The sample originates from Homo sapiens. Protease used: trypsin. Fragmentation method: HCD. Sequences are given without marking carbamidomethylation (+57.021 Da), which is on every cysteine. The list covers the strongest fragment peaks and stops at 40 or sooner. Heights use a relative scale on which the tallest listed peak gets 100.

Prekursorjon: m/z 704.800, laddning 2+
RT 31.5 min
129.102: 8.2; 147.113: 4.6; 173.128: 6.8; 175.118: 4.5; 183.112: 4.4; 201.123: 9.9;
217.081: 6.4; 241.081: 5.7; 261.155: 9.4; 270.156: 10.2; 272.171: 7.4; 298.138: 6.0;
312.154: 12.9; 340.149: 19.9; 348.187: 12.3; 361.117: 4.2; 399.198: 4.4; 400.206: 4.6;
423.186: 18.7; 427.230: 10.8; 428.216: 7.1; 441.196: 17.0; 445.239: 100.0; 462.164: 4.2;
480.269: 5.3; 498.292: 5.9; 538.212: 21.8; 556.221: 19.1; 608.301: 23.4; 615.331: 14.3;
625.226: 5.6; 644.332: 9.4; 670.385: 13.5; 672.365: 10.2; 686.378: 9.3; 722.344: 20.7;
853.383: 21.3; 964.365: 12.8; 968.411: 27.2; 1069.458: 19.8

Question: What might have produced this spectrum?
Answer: [-17.0265]-QEVTDMNYPSNK
Estimated confidence: probable

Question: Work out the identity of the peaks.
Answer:
147.11  y1
261.16  y2
348.19  y3
445.24  y4
608.30  y5
722.34  y6
853.38  y7
968.41  y8
1069.46  y9
241.08  b2
340.15  b3
441.20  b4
556.22  b5
964.37  b8
129.10  y1-H2O
427.23  y4-H2O
428.22  y4-NH3
423.19  b4-H2O
538.21  b5-H2O
312.15  a3
173.13  VT-CO internal
183.11  VT-H2O internal
201.12  VT internal
217.08  TD internal
361.12  DMN internal
462.16  TDMN internal